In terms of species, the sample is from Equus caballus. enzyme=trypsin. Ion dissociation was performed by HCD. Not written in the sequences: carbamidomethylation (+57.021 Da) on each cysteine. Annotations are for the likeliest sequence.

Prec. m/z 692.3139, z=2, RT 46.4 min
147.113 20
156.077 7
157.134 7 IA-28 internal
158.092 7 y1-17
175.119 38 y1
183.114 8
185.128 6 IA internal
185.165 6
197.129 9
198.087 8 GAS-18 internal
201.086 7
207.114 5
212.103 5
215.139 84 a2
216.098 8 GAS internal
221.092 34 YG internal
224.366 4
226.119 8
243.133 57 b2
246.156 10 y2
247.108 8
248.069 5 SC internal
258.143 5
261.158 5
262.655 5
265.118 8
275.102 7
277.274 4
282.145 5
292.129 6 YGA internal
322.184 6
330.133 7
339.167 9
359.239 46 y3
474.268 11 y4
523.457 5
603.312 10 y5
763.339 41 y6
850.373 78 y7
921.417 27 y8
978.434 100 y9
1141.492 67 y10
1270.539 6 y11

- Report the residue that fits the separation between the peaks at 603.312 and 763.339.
  The gap equals 160.027 and corresponds to cysteine (C) with carbamidomethylation, which has a residue mass of 160.031.

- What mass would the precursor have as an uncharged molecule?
  M = (m/z − 1.00728) × 2 = 1382.613 Da.

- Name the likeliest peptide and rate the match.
  LEYGASCEDIAR, high

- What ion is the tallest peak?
  What appears at m/z 978.434 is y9, namely the last 9 residues (GASCEDIAR), charge 1+.

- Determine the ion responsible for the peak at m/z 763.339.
  m/z 763.339 is assigned as y6, that is, the last 6 residues (CEDIAR), charge 1+.

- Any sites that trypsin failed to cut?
  Zero missed sites.